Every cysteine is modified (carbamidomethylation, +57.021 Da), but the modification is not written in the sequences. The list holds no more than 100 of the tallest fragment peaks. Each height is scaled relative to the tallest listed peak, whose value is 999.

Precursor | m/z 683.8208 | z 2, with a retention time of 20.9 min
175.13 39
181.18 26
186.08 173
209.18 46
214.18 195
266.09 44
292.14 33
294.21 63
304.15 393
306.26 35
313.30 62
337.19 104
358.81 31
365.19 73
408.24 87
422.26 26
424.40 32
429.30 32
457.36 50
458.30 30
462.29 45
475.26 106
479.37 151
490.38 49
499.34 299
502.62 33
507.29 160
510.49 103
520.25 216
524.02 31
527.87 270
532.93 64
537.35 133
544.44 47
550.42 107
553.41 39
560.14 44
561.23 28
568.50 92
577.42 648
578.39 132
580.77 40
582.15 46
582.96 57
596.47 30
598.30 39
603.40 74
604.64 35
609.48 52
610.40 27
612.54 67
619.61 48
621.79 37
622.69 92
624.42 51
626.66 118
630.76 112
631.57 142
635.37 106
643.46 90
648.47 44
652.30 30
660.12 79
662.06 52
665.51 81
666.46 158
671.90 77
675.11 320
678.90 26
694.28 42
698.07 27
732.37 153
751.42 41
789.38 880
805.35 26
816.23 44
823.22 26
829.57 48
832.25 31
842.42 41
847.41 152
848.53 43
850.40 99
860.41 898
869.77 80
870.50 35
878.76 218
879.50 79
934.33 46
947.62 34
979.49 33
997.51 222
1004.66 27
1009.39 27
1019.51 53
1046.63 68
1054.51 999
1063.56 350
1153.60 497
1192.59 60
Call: NVVGHAGPDTDER
Certainty: 0.99
PTMs: none
Calculated mass: 1365.6273 Da
Intensity explained: 64%
Bonds covered: 9 of 12
Precursor neutral mass: 1365.627 Da
Peak identities: 175.13 is y1, 304.15 is y2, 520.25 is y4, 732.37 is y6, 789.38 is y7, 860.41 is y8, 997.51 is y9, 499.34 is y9^2+, 1054.51 is y10, 527.87 is y10^2+, 1153.60 is y11, 577.42 is y11^2+, 214.18 is b2, 313.30 is b3, 507.29 is b5, 578.39 is b6, 847.41 is b9, 1063.56 is b11, 1192.59 is b12, 842.42 is y8-H2O, 979.49 is y9-H2O, 568.50 is y11-H2O^2+, 186.08 is a2, 479.37 is a5, 635.37 is b7 or y5, 675.11 is precursor-H2O^2+, 848.53 is b9 isotope

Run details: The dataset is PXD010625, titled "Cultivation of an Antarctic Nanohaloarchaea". Sample conditions: run type: fraction series; organism: Candidatus Nanohaloarchaeum antarcticus with Halorubrum lacusprofundi (enrichment co-culture); material: cells (whole cell protein extract); extract: SDS-PAGE gel slice, in-gel trypsin digest; fraction: gel slice 52-95 kDa. Digested with trypsin. Recorded on Orbitrap Fusion Lumos. MS2 resolution: low (0.5 m/z tolerance).